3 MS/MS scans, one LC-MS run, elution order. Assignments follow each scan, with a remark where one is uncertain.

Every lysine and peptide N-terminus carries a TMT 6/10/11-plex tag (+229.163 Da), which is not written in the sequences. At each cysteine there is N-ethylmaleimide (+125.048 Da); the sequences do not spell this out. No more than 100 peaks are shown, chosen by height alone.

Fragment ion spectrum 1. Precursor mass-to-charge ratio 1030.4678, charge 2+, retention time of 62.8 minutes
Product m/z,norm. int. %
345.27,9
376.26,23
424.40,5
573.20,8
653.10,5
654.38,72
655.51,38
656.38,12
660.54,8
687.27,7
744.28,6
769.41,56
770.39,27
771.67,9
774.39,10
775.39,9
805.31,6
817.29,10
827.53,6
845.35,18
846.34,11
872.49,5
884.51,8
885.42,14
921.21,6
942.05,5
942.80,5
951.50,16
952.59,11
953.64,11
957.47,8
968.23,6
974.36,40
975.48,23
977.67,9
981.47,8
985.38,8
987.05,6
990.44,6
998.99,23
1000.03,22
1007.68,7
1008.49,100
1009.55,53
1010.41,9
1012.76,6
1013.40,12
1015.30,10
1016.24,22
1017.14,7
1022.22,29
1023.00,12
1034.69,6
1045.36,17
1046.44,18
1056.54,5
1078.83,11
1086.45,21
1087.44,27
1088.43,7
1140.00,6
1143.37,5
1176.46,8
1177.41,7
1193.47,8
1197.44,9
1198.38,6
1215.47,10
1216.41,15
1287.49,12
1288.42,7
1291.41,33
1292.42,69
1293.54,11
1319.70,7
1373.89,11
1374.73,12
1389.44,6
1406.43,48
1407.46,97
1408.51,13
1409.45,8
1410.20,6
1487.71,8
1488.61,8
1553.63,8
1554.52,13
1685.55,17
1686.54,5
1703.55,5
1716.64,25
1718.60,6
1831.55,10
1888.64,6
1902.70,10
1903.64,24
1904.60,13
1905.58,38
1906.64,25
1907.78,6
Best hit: DCNSAEAMDDFMK
Probability: 99%
Alternatives: none
Modified residues: only the fixed ones
Monoisotopic mass: 2058.9102 Da
From protein: 6-phosphofructo-2-kinase/fructose-2, 6-biphosphatase 3 splice variant 2 (Pfkfb3, A7UAK5)
Protein's organism: Mus musculus
Annotation: 345.27 b1 | 376.26 y1 | 573.20 b2 | 654.38 y3 | 655.51 y3 M+1 | 687.27 b3 | 744.28 y11^2 | 769.41 y4 | 770.39 y4 M+1 | 774.39 b4 | 817.29 a5 | 845.35 b5 | 846.34 b5 M+1 | 884.51 y5 | 957.47 b6-NH3 | 974.36 b6 | 975.48 b6 M+1 | 1015.30 y6 | 1045.36 b7 | 1086.45 y7 | 1176.46 b8 | 1177.41 b8 M+1 | 1197.44 y8-H2O | 1198.38 y8-H2O M+1 | 1215.47 y8 | 1291.41 b9 | 1389.44 b10-NH3 | 1406.43 b10 | 1487.71 y11 | 1488.61 y11 M+1 | 1553.63 b11

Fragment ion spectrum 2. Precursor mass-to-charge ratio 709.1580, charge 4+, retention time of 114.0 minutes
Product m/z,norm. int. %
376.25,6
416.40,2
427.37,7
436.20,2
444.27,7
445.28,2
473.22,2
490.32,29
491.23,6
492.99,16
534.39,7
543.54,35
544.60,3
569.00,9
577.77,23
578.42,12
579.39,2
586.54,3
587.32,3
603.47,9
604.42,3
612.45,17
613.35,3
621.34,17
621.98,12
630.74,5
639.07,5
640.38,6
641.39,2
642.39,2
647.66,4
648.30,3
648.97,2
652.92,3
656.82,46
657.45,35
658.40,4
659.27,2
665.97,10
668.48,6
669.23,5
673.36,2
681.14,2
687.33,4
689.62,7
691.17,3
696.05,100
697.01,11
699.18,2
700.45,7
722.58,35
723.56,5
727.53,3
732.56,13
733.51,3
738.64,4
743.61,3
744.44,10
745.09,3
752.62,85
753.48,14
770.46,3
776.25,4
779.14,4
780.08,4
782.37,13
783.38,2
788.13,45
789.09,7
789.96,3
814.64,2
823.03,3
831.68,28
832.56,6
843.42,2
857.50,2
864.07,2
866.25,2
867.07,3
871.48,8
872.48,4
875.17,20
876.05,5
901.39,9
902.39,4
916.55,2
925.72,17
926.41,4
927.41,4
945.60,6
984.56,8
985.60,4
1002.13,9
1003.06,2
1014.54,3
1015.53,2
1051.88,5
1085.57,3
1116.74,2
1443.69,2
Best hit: TIPVSSGITSSALPADYLVEINK
Probability: 99%
Alternatives: none
Modified residues: only the fixed ones
Monoisotopic mass: 2832.5890 Da
From protein: Utrophin (Utrn, E9Q6R7)
Protein's organism: Mus musculus
Annotation: 376.25 y1 | 444.27 b2 | 445.28 b2 M+1 | 490.32 y2 | 491.23 y2 M+1 | 492.99 b8^2 | 543.54 b9^2 | 603.47 y3 | 604.42 y3 M+1 | 621.34 b11-H2O^2 | 640.38 b4 | 641.39 b4 M+1 | 656.82 b12-H2O^2 | 665.97 b12^2 | 696.05 y10^2 | 722.58 b13^2 | 727.53 b5 | 732.56 y4 | 733.51 y4 M+1 | 752.62 y11^2 | 788.13 y12^2 | 831.68 y5 or y13^2 | 864.07 b16^2 | 871.48 b7 | 872.48 b7 M+1 | 875.17 y14^2 | 925.72 y15^2 | 945.60 b17^2 | 984.56 b8 | 985.60 b8 M+1 | 1085.57 b9

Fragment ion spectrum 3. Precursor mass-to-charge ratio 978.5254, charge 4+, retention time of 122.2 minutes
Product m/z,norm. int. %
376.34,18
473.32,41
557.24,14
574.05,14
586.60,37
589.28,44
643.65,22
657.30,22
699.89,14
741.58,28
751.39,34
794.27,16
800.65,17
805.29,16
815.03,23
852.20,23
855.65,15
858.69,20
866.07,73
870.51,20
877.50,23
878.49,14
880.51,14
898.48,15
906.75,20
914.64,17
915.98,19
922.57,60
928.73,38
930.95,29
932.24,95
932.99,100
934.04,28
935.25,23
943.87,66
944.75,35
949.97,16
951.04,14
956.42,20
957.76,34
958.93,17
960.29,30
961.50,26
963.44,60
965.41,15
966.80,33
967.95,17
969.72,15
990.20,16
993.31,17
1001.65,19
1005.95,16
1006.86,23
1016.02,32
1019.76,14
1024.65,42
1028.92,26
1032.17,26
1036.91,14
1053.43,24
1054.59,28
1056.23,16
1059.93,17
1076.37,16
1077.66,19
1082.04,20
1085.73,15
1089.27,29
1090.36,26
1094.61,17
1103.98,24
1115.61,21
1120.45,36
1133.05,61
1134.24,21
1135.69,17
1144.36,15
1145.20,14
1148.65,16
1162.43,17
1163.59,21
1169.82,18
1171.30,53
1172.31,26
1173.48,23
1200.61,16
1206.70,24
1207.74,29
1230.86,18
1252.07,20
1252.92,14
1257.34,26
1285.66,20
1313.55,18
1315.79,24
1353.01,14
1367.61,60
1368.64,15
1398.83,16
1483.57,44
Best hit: SNLLTQDNGILTFSNLSPGQYYFKPMM[Oxidation]K
Probability: 55%
Alternatives: SNLLTQDNGILTFSNLSPGQYYFKPM[Oxidation]MK (40%)
From protein: BOS complex subunit NOMO1 (Nomo1, Q6GQT9)
Protein's organism: Mus musculus
Annotation for the leading candidate: 376.34 y1 | 657.30 b4 | 751.39 y4 | 855.65 y9^2 | 932.99 y20^3 or y11^2 | 1001.65 b7 | 1024.65 b17^2 | 1115.61 b8 | 1133.05 y15^2 | 1206.70 y16^2 | 1257.34 y17^2 | 1285.66 b10 | 1398.83 b11 or y20^2

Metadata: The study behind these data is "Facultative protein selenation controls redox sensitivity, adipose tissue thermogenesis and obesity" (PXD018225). Origin (species): Mus musculus. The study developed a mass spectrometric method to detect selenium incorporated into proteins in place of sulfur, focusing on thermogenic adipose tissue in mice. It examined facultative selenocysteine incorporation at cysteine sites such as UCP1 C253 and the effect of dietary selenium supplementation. The protease used was trypsin. Fragment spectra were generated by CID and measured on LTQ Orbitrap Velos. Fragment tolerance: 0.5 m/z.